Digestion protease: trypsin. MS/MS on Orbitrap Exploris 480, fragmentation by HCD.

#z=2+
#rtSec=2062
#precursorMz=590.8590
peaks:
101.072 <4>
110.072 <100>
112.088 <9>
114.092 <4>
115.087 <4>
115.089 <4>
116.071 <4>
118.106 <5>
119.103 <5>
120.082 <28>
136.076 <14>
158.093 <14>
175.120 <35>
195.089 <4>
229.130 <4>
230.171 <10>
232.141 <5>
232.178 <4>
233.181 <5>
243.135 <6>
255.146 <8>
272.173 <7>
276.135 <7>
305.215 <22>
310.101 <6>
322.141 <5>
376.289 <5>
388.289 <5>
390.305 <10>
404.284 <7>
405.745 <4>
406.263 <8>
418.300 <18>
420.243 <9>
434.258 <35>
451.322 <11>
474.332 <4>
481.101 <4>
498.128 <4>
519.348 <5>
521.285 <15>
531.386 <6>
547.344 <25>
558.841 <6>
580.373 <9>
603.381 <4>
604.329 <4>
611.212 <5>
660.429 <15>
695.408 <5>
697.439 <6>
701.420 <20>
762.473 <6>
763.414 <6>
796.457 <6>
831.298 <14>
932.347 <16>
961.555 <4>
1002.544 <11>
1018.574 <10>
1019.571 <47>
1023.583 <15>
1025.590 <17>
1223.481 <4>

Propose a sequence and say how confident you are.
(+304.21)-IIEFQAR [0.85]

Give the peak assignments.
- 101.072: Q immonium
- 112.088: R-NH3 immonium
- 120.082: F immonium
- 158.093: y1-NH3
- 175.120: y1
- 229.130: y2-NH3
- 305.215: intact tag
- 390.305: a1
- 418.300: b1
- 521.285: y4
- 531.386: b2
- 660.429: b3
- 763.414: y6

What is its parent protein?
Unconventional myosin-VIIa (Myo7a, P97479), residues 817 to 823.